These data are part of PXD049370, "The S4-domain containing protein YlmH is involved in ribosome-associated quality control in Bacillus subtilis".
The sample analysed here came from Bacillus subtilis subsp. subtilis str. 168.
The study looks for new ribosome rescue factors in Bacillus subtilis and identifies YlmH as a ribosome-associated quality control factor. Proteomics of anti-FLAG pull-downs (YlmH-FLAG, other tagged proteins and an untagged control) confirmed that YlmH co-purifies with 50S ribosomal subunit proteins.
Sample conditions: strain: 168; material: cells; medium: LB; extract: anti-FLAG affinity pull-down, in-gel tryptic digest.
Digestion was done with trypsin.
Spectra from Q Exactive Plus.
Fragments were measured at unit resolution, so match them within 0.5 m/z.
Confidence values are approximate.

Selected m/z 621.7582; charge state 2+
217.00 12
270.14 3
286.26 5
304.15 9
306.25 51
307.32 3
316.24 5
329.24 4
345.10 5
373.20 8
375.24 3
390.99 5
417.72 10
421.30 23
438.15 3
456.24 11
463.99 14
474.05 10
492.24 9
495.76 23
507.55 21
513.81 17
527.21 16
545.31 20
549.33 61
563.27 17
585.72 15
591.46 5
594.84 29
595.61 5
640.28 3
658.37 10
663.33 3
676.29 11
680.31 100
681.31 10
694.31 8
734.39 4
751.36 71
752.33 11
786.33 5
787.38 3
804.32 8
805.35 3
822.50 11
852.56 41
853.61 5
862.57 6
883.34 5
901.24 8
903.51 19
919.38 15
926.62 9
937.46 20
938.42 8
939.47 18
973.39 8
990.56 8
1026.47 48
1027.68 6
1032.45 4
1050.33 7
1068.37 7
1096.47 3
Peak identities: {"306.25": "y(2)", "421.30": "y(3)", "549.33": "y(4)", "680.31": "y(5)", "751.36": "y(6)", "852.56": "y(7)", "939.47": "y(8)", "1026.47": "y(9)", "513.81": "y(9)²⁺", "304.15": "b(3)", "492.24": "b(5)", "563.27": "b(6)", "694.31": "b(7)", "822.50": "b(8)", "937.46": "b(9)", "1068.37": "b(10)", "663.33": "y(5)-NH3", "734.39": "y(6)-NH3", "417.72": "y(7)-H2O²⁺", "286.26": "b(3)-H2O", "373.20": "b(4)-H2O", "545.31": "b(6)-H2O", "676.29": "b(7)-H2O", "804.32": "b(8)-H2O", "919.38": "b(9)-H2O", "681.31": "y(5) 13C", "752.33": "y(6) 13C", "853.61": "y(7) 13C", "938.42": "b(9) 13C"}
Best candidate: TDSSTAMQDMR - very high
Modifications: none
Formula: C46H79N15O21S2
Precursor error: +0.2 ppm
Explained intensity: 68%
Bond coverage: 9 of 10
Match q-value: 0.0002
Protein: Uncharacterized protein YtxH (ytxH, P40780)